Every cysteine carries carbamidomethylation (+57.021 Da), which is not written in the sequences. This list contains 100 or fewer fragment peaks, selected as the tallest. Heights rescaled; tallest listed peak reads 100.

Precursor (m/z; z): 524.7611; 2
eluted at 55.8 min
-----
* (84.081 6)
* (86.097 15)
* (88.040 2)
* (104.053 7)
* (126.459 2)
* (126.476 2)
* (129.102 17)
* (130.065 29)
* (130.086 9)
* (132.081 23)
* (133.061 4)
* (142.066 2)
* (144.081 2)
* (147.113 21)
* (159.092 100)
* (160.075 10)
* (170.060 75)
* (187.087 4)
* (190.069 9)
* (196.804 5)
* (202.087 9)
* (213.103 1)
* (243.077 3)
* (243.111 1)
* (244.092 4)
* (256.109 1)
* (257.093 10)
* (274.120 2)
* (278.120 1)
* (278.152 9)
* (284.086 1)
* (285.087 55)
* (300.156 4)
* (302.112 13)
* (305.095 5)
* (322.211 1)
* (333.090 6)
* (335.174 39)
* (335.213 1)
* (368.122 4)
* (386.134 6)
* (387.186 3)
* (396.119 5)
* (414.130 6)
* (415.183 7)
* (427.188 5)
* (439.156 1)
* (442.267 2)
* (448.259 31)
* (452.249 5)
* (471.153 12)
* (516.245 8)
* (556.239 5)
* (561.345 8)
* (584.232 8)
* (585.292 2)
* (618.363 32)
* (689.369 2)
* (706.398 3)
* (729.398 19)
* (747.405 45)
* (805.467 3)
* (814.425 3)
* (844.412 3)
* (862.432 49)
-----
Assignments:
y1	147.113
y2	278.152
y3	335.174
y4	448.259
y5	561.345
y6	618.363
y7	747.405
y8	862.432
b2	302.112
y1-H2O	129.102
y1-NH3	130.086
y7-H2O	729.398
a2	274.120
precursor-NH3^2+	516.245
int. EGL	300.156
int. DEGL	415.183
immonium K-NH3	84.081
immonium L/I	86.097
immonium D	88.040
immonium M	104.053
immonium W	159.092
Putative peptide: WDEGLLGMK [99%]
Calculated mass: 1047.5059 Da | Precursor error: +1.6 ppm | Matched intensity: 56% | Bond coverage: 8 of 8 | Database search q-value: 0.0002 | Protein match: peptidylprolyl isomerase (SMACR_04446, A0A8S8ZUN0) | Residues: 122-130 | Observed mass: 1047.508 Da | Order not fixed by the main ion series: none

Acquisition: Species: Sordaria macrospora. The sample: strain: R19027 (wild type); genotype: wild type; genome: PRJNA391581; material: mycelium; time: 7 days; medium: BMM liquid medium; method: trypsin digestion, pH 8. Protease for the digest: trypsin.